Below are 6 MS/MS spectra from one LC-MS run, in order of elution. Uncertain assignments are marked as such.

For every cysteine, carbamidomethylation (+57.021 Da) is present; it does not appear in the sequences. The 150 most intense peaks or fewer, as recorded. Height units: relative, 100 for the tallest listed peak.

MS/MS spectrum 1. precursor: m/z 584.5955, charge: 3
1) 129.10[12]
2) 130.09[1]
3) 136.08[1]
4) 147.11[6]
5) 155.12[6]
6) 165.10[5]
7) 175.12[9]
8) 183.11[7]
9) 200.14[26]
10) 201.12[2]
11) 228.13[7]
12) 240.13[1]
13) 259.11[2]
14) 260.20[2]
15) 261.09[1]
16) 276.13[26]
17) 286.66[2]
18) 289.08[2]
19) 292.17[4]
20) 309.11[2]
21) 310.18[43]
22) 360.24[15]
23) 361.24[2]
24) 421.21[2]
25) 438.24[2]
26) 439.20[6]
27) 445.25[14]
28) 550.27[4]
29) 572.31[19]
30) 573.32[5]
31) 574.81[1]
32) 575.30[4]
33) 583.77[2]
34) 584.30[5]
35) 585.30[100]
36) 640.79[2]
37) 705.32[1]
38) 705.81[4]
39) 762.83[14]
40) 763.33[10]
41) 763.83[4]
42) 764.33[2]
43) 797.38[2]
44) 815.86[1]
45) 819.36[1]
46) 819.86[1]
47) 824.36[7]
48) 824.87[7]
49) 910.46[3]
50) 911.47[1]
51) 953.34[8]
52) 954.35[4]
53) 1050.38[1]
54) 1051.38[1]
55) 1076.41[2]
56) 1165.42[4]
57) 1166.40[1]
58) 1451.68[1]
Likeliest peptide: NLDENYCRN[Deamidated]PDGKR
Confidence: strong
Formula: C70H110N24O27S | Share of listed intensity explained: 28% | Source protein: Plasminogen (PLG, P00747) | Organism: Homo sapiens | Neutral mass: 1750.765 Da
Peak assignments: {"200.14": "a2", "572.31": "y5", "360.24": "y3", "762.83": "y12(2+)", "763.33": "y12(2+) isotope", "175.12": "y1", "228.13": "b2", "573.32": "y5 isotope", "763.83": "y12(2+) 2nd isotope", "640.79": "y10(2+)", "286.66": "y5(2+)", "361.24": "y3 isotope", "764.33": "y12(2+) 3rd isotope", "819.36": "y13(2+)", "819.86": "y13(2+) isotope", "705.32": "y11(2+)", "136.08": "imm. Y"}

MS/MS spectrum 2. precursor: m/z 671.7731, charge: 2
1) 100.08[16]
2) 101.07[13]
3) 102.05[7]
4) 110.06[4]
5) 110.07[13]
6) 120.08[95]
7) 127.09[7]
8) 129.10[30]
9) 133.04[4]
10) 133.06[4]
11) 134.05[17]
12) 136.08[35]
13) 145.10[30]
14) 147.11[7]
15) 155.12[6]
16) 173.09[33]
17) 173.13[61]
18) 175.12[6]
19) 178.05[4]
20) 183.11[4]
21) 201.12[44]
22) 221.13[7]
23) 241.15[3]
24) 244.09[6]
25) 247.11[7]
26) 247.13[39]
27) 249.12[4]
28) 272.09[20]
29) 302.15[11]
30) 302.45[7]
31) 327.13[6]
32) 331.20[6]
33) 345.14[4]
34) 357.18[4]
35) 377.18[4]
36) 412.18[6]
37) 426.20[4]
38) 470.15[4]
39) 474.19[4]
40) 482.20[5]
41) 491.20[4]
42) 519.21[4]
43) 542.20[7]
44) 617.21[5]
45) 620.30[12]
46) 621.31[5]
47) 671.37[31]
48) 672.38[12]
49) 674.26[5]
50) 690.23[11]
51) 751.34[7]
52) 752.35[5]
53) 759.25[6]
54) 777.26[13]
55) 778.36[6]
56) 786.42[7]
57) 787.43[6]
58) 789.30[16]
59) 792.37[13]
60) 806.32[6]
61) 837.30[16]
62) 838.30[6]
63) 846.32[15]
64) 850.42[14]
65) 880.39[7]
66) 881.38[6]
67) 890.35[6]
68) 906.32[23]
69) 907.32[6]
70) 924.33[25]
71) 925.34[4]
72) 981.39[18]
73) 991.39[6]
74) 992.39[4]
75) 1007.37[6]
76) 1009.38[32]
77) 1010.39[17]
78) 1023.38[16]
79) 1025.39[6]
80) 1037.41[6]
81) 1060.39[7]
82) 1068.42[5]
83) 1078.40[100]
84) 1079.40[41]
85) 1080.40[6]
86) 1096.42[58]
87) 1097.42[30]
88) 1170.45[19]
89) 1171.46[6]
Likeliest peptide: ATFGCHDGYSLD
Confidence: very strong
Formula: C57H79N15O21S | Share of listed intensity explained: 63% | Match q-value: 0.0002 | Source protein: Beta-2-glycoprotein 1 (APOH, P02749) | Organism: Homo sapiens | Neutral mass: 1341.532 Da
Peak assignments: {"1078.40": "b10-H2O", "120.08": "imm. F", "173.13": "internal SL-CO", "1096.42": "b10", "201.12": "internal SL", "1079.40": "b10-H2O isotope", "247.13": "y2", "136.08": "imm. Y", "173.09": "b2", "1009.38": "b9", "145.10": "a2", "1097.42": "b10 isotope", "1170.45": "y10", "981.39": "a9", "134.05": "y1", "1010.39": "b9 isotope", "789.30": "b7", "1023.38": "y9", "846.32": "b8", "110.07": "imm. H", "302.15": "b3-H2O", "221.13": "internal TF-CO", "1080.40": "b10-H2O 2nd isotope", "1171.46": "y10 isotope", "991.39": "b9-H2O", "806.32": "y7", "1068.42": "a10", "674.26": "b6", "992.39": "b9-H2O isotope", "183.11": "internal SL-H2O", "249.12": "internal TF", "377.18": "b4", "133.04": "imm. C(cam)", "470.15": "internal GCHD"}

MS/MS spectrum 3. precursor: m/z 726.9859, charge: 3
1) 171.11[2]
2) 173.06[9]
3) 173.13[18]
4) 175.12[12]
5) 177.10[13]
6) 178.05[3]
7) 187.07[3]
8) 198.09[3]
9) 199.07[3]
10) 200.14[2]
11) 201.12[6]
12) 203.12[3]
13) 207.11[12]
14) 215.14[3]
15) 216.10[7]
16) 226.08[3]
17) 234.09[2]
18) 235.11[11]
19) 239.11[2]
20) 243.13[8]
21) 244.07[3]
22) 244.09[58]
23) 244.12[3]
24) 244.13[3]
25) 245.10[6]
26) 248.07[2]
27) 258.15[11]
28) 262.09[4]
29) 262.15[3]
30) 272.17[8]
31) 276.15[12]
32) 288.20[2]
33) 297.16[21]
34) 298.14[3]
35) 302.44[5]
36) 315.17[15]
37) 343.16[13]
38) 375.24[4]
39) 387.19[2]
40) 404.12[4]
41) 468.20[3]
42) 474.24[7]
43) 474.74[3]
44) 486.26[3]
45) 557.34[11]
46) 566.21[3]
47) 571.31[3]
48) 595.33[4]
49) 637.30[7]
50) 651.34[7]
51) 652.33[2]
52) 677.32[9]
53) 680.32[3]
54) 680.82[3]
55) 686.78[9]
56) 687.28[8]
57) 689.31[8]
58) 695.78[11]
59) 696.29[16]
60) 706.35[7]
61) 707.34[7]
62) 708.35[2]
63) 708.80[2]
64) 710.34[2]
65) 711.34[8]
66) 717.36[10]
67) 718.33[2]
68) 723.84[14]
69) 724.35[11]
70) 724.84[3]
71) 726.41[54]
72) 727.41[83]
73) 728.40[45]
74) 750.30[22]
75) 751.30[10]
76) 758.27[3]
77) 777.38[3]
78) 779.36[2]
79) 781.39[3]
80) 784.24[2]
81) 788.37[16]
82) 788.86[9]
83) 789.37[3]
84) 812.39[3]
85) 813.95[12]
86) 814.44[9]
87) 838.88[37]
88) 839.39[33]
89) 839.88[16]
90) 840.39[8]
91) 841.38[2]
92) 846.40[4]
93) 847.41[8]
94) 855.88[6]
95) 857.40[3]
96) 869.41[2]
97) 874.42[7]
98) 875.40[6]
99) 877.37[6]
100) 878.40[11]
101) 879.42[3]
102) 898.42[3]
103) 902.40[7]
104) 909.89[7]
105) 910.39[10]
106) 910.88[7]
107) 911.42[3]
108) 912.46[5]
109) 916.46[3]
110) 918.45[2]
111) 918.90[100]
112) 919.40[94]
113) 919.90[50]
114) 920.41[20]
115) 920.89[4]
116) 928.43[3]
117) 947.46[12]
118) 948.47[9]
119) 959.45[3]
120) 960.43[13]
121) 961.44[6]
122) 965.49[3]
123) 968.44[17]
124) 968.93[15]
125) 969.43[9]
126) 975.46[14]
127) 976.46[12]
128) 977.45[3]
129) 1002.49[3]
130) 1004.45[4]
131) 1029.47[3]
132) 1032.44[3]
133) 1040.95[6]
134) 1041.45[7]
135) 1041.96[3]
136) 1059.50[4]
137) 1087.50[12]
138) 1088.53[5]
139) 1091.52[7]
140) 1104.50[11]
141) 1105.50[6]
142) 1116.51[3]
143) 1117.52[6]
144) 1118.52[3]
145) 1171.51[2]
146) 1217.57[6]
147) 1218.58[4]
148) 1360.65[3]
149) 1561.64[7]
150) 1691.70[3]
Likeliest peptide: unassigned
Neutral mass: 2177.936 Da

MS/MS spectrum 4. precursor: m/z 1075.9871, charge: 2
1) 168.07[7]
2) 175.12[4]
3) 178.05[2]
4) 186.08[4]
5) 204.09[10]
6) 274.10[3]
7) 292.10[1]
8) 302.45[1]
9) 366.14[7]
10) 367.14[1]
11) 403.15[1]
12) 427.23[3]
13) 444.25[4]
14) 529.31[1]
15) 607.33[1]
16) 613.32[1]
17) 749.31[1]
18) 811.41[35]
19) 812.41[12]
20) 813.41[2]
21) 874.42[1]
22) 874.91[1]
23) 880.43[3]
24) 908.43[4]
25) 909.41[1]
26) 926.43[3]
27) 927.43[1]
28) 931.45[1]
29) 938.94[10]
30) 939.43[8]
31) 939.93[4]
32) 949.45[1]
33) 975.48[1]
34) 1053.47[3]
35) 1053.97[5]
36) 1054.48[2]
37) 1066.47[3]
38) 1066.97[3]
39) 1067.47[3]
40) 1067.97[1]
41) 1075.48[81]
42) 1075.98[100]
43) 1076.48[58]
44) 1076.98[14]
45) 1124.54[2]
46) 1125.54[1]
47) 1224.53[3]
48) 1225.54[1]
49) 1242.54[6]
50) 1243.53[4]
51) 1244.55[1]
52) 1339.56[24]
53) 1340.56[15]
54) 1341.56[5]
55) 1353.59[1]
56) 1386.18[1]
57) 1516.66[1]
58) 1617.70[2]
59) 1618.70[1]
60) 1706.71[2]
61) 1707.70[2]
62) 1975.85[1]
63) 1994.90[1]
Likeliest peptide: TGDEITYQCRN[Deamidated]GFYPATR via the M+1 peak
Confidence: moderate
Neutral mass: 2149.960 Da (M+1 peak)
Peak assignments: {"1075.98": "precursor(2+) isotope", "1075.48": "precursor(2+)", "1076.48": "precursor(2+) 2nd isotope", "811.41": "y7", "1339.56": "b11", "1340.56": "b11 isotope", "1076.98": "precursor(2+) 3rd isotope", "812.41": "y7 isotope", "938.94": "y15(2+)", "939.43": "y15(2+) isotope", "1341.56": "b11 2nd isotope", "175.12": "y1", "908.43": "y8-H2O", "939.93": "y15(2+) 2nd isotope", "444.25": "y4", "1066.47": "precursor-H2O(2+)", "926.43": "y8", "1066.97": "precursor-H2O(2+) isotope", "427.23": "y4-NH3", "1067.47": "precursor-H2O(2+) 2nd isotope", "1224.53": "b10", "1707.70": "b14 isotope", "1617.70": "y13-NH3", "1706.71": "b14", "813.41": "y7 2nd isotope", "909.41": "y8-NH3", "1225.54": "b10 isotope", "1975.85": "b17", "1067.97": "precursor-H2O(2+) 3rd isotope", "874.42": "y14(2+)", "1353.59": "y11-NH3", "1516.66": "y12-NH3", "403.15": "b4", "1618.70": "y13-NH3 isotope", "607.33": "y5"}

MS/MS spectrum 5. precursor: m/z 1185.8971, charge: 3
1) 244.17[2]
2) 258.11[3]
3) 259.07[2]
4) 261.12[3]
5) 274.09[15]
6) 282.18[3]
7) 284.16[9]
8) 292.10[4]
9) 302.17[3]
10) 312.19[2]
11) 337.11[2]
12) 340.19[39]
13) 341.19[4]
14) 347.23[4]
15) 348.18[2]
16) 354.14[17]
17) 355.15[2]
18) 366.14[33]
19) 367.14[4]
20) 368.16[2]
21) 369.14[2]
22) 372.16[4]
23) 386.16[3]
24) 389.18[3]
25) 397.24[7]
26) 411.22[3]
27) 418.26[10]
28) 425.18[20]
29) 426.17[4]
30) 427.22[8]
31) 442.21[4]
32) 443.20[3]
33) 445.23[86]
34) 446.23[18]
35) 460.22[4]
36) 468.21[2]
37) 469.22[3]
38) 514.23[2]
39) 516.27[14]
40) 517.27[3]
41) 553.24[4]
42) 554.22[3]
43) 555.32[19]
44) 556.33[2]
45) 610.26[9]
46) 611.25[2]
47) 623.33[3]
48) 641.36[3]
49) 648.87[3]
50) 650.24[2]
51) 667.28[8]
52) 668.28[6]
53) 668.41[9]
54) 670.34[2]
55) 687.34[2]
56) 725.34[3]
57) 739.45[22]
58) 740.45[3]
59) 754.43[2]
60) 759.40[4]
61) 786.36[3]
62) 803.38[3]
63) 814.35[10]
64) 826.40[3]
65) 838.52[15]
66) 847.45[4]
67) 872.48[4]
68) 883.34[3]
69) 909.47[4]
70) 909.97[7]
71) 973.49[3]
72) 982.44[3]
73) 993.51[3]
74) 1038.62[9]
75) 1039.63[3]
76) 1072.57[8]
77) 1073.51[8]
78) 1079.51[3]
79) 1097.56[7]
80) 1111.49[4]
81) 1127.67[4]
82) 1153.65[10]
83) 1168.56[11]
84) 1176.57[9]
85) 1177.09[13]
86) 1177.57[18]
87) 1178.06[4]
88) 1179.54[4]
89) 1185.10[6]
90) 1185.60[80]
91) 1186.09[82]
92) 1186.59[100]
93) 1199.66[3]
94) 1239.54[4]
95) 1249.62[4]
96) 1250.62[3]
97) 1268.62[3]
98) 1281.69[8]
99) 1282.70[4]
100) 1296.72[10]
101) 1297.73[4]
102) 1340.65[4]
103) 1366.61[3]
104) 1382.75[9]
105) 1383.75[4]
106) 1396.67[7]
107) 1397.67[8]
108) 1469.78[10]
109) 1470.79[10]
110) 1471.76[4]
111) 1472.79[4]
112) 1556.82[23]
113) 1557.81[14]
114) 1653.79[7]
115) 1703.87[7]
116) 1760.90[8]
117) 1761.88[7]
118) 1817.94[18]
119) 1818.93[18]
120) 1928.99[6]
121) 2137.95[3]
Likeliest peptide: TLSLPELEQ[Deamidated]QQEQQQEQQQEQVQM[Oxidation]LAPLES via the M+1 peak
Confidence: very weak
Neutral mass: 3554.669 Da (M+1 peak)
Peak assignments: {"445.23": "y4", "340.19": "internal LPE", "446.23": "y4 isotope", "516.27": "y5", "284.16": "b3-H2O", "1397.67": "b12", "427.22": "y4-H2O", "397.24": "b4-H2O", "1653.79": "b14", "460.22": "internal QM[Oxidation]LA", "1268.62": "b11", "389.18": "internal QM[Oxidation]L", "386.16": "internal Q[Deamidated]QQ", "641.36": "b6", "282.18": "internal LAP", "517.27": "y5 isotope", "302.17": "b3", "623.33": "b6-H2O", "348.18": "y3", "754.43": "b7", "514.23": "internal QQEQ"}

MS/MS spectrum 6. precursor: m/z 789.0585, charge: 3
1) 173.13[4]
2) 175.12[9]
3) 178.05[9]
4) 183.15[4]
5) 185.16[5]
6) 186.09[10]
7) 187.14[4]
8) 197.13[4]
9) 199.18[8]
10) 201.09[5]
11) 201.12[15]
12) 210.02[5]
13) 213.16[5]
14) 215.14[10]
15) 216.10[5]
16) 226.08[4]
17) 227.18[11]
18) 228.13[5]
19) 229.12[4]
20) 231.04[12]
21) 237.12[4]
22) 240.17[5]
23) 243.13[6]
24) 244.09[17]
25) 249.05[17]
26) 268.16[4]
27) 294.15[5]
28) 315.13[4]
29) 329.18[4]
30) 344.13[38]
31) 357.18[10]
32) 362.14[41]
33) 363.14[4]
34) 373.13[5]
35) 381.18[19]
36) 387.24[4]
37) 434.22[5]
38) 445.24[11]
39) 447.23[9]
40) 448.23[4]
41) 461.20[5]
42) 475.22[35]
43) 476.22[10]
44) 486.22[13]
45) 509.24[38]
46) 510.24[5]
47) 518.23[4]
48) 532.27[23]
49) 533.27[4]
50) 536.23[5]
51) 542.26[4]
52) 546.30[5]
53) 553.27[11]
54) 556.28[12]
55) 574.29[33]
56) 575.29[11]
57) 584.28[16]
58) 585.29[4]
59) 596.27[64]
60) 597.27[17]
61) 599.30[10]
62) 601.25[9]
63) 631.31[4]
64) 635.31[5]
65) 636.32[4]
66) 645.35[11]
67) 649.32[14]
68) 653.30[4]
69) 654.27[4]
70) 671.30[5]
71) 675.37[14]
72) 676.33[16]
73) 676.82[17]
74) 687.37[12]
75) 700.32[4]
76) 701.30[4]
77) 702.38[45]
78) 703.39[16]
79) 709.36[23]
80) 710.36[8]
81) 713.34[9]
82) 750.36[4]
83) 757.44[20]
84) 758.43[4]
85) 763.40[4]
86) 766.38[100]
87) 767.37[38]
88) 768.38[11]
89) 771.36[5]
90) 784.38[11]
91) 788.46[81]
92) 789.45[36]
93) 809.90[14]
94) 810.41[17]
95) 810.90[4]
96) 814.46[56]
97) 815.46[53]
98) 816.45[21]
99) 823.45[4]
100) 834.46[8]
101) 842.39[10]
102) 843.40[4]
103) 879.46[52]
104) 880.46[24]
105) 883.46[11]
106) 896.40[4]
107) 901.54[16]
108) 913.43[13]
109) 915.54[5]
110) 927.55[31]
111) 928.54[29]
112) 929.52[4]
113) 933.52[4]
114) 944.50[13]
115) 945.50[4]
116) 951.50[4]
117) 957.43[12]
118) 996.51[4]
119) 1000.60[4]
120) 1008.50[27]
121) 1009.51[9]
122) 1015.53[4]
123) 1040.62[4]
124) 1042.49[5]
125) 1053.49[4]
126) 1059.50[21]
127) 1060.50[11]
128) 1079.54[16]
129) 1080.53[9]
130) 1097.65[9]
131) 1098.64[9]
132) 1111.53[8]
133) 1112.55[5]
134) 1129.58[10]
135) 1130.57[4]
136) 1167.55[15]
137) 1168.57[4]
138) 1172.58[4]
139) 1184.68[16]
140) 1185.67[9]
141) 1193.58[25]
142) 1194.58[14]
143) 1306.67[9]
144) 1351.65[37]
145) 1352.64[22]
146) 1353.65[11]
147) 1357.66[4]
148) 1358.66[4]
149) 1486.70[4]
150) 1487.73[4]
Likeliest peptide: not identified
Neutral mass: 2364.154 Da

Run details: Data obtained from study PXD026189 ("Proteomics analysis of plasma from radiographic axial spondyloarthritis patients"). Sample source (organism): Homo sapiens. The sample: material: depleted plasma; treatment: adalimumab; clinical group: axial spondyloarthritis, non-responder. The digest was prepared with trypsin. These spectra were measured on Q Exactive HF.